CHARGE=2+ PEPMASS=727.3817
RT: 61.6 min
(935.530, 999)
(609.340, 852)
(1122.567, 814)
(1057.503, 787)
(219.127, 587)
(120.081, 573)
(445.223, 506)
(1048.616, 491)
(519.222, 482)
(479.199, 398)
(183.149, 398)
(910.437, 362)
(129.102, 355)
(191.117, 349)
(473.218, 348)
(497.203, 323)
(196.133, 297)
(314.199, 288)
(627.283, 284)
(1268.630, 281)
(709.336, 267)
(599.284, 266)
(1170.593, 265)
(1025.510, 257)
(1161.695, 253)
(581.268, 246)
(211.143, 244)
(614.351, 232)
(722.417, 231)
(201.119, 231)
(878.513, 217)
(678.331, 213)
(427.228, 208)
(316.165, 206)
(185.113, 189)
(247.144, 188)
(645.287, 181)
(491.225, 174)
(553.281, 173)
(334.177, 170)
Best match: AFLPSFILSDESK
Estimated probability: 0.90
Other candidates: none found
Modifications: none; Molecular formula: C68H104N14O21; Monoisotopic mass: 1452.7500 Da; Error: -0.8 ppm; Observed mass: 1452.749 Da
Ion assignments:
(935.530, 999) [none]
(609.340, 852) [none]
(1122.567, 814) [y_10]
(1057.503, 787) [none]
(219.127, 587) [none]
(120.081, 573) [imm. F]
(445.223, 506) [none]
(1048.616, 491) [none]
(519.222, 482) [none]
(479.199, 398) [none]
(183.149, 398) [none]
(910.437, 362) [none]
(129.102, 355) [y_1-H2O]
(191.117, 349) [a_2]
(473.218, 348) [none]
(497.203, 323) [none]
(196.133, 297) [none]
(314.199, 288) [none]
(627.283, 284) [none]
(1268.630, 281) [none]
(709.336, 267) [none]
(599.284, 266) [none]
(1170.593, 265) [none]
(1025.510, 257) [y_9]
(1161.695, 253) [none]
(581.268, 246) [none]
(211.143, 244) [none]
(614.351, 232) [none]
(722.417, 231) [none]
(201.119, 231) [none]
(878.513, 217) [none]
(678.331, 213) [y_6]
(427.228, 208) [none]
(316.165, 206) [none]
(185.113, 189) [none]
(247.144, 188) [none]
(645.287, 181) [none]
(491.225, 174) [none]
(553.281, 173) [y_10-NH3(2+)]
(334.177, 170) [none]

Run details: Peptides were produced with trypsin as the protease.